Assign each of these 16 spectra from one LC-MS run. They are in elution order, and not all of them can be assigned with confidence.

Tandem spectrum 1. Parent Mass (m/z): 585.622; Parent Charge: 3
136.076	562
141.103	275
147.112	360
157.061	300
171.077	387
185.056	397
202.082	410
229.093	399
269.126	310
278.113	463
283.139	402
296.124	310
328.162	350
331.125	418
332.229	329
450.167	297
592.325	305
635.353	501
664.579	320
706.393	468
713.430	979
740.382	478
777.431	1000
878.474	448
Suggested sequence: SNNNVYNATAAGM[Oxidation]VK[Carbamidomethyl]K [tentative, 40%]; or anything else [tentative, 60%]
Interpreted peaks: 777.431: y7, 713.430: y7-64, 136.076: immonium Y, 635.353: y5, 706.393: y6, 278.113: internal-YN, 878.474: y8, 202.082: b2, 229.093: internal-NN, 185.056: b2-17, 147.112: y1, 328.162: internal-NNV, 332.229: y2

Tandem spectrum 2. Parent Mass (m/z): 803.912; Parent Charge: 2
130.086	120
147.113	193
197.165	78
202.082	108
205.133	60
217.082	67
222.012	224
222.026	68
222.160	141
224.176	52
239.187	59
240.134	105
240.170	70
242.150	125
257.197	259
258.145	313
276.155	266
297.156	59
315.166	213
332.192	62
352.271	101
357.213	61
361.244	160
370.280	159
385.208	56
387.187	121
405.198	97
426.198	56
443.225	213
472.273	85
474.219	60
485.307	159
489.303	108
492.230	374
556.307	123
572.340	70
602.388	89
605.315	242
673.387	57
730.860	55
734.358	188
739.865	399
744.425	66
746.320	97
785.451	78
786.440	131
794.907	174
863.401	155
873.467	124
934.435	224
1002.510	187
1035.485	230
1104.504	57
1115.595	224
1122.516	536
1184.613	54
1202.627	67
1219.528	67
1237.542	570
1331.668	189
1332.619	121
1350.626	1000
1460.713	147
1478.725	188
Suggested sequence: none found

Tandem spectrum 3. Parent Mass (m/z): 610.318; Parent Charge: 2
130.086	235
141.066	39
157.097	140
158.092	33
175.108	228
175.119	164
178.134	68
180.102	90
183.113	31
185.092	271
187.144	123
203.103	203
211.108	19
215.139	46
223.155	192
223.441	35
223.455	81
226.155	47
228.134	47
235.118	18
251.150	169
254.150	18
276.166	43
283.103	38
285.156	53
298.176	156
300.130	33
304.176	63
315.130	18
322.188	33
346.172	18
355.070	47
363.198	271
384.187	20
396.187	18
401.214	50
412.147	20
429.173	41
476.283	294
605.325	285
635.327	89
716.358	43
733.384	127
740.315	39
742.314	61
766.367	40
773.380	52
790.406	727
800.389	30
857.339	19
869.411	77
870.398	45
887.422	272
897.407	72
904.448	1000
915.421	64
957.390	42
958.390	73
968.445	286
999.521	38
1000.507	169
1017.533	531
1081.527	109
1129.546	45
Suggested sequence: TTLNGQE[Methyl]VSTR [speculative, 35%]; or anything else [fair, 65%]
Interpreted peaks: 904.448: y8, 790.406: y7, 1017.533: y9, 605.325: y5, 887.422: y8-17, 363.198: y3, 185.092: b2-18, 175.108: a2, 203.103: b2, 1000.507: y9-17, 175.119: y1, 298.176: b3-18, 733.384: y6, 187.144: internal-TL-28, 285.156: internal-LNG, 773.380: y7-17, 228.134: internal-LN, 215.139: internal-TL, 276.166: y2, 716.358: y6-17, 999.521: y9-18, 300.130: internal-NGQ, 158.092: y1-17, 346.172: y3-17

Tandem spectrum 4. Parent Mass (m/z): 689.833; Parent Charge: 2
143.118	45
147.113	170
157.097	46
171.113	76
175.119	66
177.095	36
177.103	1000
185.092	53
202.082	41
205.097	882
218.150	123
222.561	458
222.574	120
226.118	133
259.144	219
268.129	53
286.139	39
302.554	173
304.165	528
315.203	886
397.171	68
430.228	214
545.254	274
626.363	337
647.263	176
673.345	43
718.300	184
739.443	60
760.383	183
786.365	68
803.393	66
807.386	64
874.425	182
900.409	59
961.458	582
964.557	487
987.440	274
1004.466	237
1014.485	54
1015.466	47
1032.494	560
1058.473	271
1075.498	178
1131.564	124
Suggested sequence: no peptide assigned

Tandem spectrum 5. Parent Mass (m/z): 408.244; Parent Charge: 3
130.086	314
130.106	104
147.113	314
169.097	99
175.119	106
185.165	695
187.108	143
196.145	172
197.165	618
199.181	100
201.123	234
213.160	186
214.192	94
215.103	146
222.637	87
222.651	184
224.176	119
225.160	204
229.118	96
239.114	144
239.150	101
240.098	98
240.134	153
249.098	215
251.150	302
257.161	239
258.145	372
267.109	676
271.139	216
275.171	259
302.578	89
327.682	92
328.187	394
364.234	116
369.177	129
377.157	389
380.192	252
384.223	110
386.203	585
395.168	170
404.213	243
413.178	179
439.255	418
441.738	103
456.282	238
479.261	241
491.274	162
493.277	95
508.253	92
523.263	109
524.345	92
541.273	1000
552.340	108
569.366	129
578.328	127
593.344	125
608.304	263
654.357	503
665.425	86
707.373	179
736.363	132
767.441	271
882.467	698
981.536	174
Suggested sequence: none found

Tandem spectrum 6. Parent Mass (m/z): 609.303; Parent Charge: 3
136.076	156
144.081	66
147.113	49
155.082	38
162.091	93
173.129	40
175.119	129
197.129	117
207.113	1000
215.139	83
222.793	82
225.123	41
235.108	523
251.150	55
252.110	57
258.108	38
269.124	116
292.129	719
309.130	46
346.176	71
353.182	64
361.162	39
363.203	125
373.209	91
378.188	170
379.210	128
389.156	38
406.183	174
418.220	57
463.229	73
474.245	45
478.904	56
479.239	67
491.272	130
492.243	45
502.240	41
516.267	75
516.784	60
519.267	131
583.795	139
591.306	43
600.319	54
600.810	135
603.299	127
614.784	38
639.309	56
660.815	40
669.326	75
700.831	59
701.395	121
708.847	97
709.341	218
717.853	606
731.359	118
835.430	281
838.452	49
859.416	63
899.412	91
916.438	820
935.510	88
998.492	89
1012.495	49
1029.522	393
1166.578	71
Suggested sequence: SFGVPGNHLGQQSHGFR with an M+1 precursor [firm, 99%]
Interpreted peaks: 207.113: a2, 916.438: y8, 292.129: b3, 717.853: y13^2, 235.108: b2, 1029.522: y9, 709.341: y13-17^2, 406.183: internal-PGNH, 583.795: y10^2, 519.267: internal-PGNHL, 175.119: y1, 379.210: y3, 603.299: y5, 731.359: y6, 197.129: internal-VP, 269.124: internal-PGN, 708.847: y13-18^2, 899.412: y8-17, 669.326: y12^2, 516.267: y4, 1166.578: y10, 859.416: y7, 252.110: internal-NH, 251.150: internal-HL, 1012.495: y9-17, 309.130: internal-GNH, 660.815: y12-17^2, 155.082: internal-PG

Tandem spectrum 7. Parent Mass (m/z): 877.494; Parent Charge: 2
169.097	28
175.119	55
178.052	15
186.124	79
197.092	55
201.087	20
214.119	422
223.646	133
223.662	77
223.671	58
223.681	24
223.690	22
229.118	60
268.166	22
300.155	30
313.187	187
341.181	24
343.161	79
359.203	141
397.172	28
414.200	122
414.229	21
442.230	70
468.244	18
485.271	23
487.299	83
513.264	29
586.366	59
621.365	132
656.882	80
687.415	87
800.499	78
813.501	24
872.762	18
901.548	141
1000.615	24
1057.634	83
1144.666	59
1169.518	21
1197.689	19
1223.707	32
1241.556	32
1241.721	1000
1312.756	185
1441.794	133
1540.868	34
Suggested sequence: no peptide assigned

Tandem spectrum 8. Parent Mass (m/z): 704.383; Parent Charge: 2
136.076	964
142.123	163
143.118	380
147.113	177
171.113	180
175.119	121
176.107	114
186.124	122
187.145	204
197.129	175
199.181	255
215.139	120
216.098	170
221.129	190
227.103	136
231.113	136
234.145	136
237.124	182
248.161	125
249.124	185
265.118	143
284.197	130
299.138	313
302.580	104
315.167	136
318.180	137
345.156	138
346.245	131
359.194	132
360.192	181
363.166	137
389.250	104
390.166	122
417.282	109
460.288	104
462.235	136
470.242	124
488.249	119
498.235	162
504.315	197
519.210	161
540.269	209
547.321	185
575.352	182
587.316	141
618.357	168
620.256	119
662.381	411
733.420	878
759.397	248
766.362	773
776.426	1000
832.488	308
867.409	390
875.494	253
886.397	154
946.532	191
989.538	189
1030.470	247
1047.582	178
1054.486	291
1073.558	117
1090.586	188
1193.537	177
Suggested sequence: no peptide assigned

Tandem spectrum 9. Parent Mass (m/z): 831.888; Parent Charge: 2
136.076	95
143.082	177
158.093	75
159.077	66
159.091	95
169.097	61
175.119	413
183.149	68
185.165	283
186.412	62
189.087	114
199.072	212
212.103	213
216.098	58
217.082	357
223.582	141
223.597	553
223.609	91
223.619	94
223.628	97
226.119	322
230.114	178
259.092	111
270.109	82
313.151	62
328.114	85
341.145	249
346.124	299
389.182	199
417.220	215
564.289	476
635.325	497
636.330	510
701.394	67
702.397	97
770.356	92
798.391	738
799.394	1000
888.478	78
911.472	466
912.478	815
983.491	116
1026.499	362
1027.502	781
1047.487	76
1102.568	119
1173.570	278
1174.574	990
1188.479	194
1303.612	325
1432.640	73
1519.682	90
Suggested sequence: AASEEFDLYAFNAGR with an M+2 precursor [firm, 99%]
Interpreted peaks: 799.394: y7+i, 1174.574: y10+i, 912.478: y8+i, 1027.502: y9+i, 798.391: y7, 636.330: y6+i, 635.325: y6, 564.289: y5, 911.472: y8, 175.119: y1, 1026.499: y9, 346.124: internal-SEE, 1173.570: y10, 341.145: b4-18, 417.220: y4, 212.103: b3-18, 230.114: b3, 143.082: b2, 136.076: immonium Y, 328.114: internal-SEE-18, 158.093: y1-17

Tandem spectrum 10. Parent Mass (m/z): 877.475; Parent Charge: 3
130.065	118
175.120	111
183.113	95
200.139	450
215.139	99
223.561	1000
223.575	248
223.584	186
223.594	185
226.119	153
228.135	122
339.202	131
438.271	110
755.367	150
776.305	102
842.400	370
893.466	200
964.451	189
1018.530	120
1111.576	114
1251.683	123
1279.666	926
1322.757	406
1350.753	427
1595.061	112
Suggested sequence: NIPRPPYVNSIVPAGLVSGAEVHDK with an M+1 precursor [good, 90%]
Interpreted peaks: 1279.666: y13, 200.139: a2, 1350.753: b12, 1322.757: a12, 842.400: y8, 226.119: internal-PAG, 755.367: y7, 339.202: internal-PAGL, 1251.683: b11, 228.135: b2, 1111.576: y11, 438.271: internal-PAGLV

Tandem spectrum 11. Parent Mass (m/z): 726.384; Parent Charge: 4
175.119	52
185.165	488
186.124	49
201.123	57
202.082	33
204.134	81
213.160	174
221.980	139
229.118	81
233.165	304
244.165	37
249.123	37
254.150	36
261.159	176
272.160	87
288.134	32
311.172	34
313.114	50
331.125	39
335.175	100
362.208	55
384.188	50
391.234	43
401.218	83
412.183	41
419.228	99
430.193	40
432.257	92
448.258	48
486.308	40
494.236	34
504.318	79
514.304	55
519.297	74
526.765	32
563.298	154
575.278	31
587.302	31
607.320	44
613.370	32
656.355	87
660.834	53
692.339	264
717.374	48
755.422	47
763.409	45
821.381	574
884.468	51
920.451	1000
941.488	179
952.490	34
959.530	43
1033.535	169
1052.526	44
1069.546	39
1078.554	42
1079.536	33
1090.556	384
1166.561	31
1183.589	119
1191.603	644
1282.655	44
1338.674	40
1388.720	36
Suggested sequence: IVESN[Deamidated]VEILHGVNLTVNQGEVHAIMGK with an M+1 precursor [fair, 75%]; or IVESNVEILHGVN[Deamidated]LTVNQGEVHAIMGK with an M+1 precursor [speculative, 10%]
Interpreted peaks (best match): 185.165: a2, 941.488: y9, 213.160: b2, 1183.589: y11, 335.175: y3, 656.355: y6, 204.134: y2, 519.297: y5, 884.468: y8, 186.124: y2-18, 448.258: y4, 755.422: y7, 1052.526: y10-17, 1282.655: y12, 1069.546: y10, 952.490: y18^2, 526.765: y10-17^2, 1166.561: y11-17

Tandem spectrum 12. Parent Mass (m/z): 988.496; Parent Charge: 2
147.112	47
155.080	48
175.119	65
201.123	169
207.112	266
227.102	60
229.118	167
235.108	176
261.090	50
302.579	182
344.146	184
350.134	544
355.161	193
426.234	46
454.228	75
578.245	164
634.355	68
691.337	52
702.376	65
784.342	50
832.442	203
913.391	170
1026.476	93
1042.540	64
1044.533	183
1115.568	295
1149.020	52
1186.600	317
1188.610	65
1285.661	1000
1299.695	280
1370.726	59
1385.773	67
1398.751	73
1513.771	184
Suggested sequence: no peptide assigned

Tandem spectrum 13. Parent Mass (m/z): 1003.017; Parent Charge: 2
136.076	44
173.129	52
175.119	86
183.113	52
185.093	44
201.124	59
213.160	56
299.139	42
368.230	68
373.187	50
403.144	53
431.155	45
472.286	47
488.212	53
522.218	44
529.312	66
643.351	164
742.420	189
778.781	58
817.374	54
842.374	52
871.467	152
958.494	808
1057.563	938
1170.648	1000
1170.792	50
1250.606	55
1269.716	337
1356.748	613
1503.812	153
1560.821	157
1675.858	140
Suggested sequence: VTEDGFSVIVSQ[Deamidated]VNGSPLR [firm, 99%]
Interpreted peaks: 1170.648: y11, 1057.563: y10, 958.494: y9, 1356.748: y13, 1269.716: y12, 742.420: y7, 643.351: y6, 1503.812: y14, 871.467: y8, 1675.858: y16, 175.119: y1, 368.230: y3-17, 529.312: y5, 201.124: b2, 213.160: internal-VI, 817.374: b8-18, 403.144: internal-TEDG, 183.113: b2-18, 173.129: a2, 472.286: y4, 185.093: internal-SP

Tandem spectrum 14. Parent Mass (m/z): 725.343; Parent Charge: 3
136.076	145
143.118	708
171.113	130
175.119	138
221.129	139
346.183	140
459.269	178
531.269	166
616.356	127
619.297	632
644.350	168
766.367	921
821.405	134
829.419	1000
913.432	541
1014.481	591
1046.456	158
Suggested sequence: GLDDDPRNYLTFFC[Carbamidomethyl]LGNR with an M+1 precursor [firm, 99%]
Interpreted peaks: 829.419: y13^2, 766.367: y6, 143.118: a2, 619.297: y5, 1014.481: y8, 913.432: y7, 459.269: y4, 644.350: internal-PRNYL, 531.269: internal-PRNY, 1046.456: b9, 136.076: immonium Y, 346.183: y3, 175.119: y1, 171.113: b2

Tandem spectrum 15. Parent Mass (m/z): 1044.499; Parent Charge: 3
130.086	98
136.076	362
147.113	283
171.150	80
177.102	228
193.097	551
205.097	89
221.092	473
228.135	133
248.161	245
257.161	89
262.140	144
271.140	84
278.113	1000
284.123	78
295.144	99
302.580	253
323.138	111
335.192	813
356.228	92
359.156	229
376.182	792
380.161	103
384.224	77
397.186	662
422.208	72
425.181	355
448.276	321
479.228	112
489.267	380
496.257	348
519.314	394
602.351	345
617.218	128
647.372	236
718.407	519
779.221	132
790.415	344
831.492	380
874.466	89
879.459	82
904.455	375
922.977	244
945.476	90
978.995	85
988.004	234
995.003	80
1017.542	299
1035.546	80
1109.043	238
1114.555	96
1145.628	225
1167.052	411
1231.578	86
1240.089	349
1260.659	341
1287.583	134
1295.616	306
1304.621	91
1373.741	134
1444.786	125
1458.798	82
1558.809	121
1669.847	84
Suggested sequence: GYGFVQFDNEESAQNAIDKLNGMLINDK with an M+1 precursor [firm, 99%]
Interpreted peaks: 278.113: b3, 376.182: y3, 397.186: a4, 193.097: a2, 221.092: b2, 489.267: y4, 904.455: y8, 136.076: immonium Y, 425.181: b4, 1240.089: y22^2, 602.351: y5, 790.415: y7, 1260.659: y11, 1295.616: y23-17^2, 1017.542: y9, 147.113: y1, 922.977: y17^2, 1109.043: y20^2, 359.156: y3-17, 177.102: internal-GF-28, 1145.628: y10, 262.140: y2, 1373.741: y12, 228.135: internal-VQ, 1444.786: y13, 1558.809: y14, 130.086: y1-17, 356.228: internal-KLN, 205.097: internal-GF, 1231.578: y22-17^2, 978.995: y18-17^2, 1669.847: y15-17, 879.459: y16^2

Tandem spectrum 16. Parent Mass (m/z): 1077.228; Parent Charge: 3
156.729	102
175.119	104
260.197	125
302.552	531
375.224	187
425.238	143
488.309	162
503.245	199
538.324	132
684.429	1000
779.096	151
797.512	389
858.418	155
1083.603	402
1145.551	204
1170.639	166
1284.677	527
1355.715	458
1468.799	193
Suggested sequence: LKDEDGSLMGVSTSNLLIANSGNDLPVIDLK with an M+1 precursor [good, 90%]
Interpreted peaks: 684.429: y6, 1284.677: y12, 1355.715: y13, 1083.603: y10, 797.512: y7, 1145.551: b11, 1468.799: y14, 375.224: y3, 1170.639: y11, 488.309: y4, 858.418: b8, 425.238: internal-DLPV, 538.324: internal-PVIDL, 260.197: y2

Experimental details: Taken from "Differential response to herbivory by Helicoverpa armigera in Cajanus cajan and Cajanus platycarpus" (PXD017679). Organism(s): Cajanus cajan. Sample details: material: leaf. Protease for the digest: trypsin. What were the spectra measured on? Q Exactive HF.